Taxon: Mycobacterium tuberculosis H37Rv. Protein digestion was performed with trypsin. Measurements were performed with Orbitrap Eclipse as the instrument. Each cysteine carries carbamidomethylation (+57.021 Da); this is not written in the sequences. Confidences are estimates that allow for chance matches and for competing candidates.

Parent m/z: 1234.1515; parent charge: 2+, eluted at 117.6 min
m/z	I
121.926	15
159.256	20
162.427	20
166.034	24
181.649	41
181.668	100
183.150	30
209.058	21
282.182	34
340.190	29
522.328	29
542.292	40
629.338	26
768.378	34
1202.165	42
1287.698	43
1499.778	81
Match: LPEPLAM[Oxidation]LSPDEGLLTAGWATLR (low)
Neutral mass: 2466.288 Da
Explained peaks: 183.150 is a2, 282.182 is PLA internal, 340.190 is b3, 629.338 is y5-NH3, 1287.698 is y12, 1499.778 is y14